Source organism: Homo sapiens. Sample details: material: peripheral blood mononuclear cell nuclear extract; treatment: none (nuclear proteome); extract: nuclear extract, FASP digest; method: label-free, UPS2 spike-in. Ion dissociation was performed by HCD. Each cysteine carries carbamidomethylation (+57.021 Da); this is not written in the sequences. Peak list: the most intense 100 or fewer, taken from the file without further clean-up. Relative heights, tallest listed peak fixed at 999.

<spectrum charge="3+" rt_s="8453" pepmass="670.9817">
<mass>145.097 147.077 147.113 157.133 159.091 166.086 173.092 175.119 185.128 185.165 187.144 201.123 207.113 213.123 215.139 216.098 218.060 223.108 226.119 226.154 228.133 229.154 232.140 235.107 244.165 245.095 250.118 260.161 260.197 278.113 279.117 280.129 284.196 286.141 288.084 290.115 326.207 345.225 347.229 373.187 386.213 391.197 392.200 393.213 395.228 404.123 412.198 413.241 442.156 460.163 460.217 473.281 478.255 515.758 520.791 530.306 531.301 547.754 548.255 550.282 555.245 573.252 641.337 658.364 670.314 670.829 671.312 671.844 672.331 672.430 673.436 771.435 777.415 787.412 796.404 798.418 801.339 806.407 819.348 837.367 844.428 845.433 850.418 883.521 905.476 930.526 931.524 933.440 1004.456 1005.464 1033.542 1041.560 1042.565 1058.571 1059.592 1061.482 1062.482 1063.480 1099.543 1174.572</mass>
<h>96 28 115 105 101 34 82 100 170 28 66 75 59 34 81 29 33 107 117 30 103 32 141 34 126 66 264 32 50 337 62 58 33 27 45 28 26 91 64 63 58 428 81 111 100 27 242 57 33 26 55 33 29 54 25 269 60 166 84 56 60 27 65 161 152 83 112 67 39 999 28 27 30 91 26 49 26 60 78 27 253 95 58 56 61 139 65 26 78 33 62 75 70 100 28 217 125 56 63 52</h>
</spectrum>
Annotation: 175.119 [y1 +R] | 232.140 [y2 +G] | 345.225 [y3 +L] | 473.281 [y4 +Q] | 530.306 [y5 +G] | 658.364 [y6 +Q] | 787.412 [y7 +E] | 844.428 [y8 +G] | 1004.456 [y9 +C] | 1061.482 [y10 +G] | 1174.572 [y11 +L] | 173.092 [b2 +TA] | 460.163 [b5 +DGD] | 573.252 [b6 +L] | 837.367 [b8 +YT] | 641.337 [y6-NH3] | 442.156 [b5-H2O] | 555.245 [b6-H2O] | 819.348 [b8-H2O] | 145.097 [a2] | 286.141 [GDL internal] | 288.084 [DGD internal] | 404.123 [GCGE internal] | 845.433 [y8 M+1] | 1005.464 [y9 M+1] | 1062.482 [y10 M+1] | 1063.480 [y10 M+2]
ID: TADGDLYTLGCGEQGQLGR
Match confidence: 99%
Mods: only the fixed ones; Molecular formula: C82H131N25O32S; Monoisotopic mass: 2009.9113 Da; Backbone bonds with an ion: 14 of 18; Protein: Regulator of chromosome condensation (RCC1, P18754); Protein positions: 188-206; Order not shown by the fragments: T1-A2, D3-D5, Y7-T8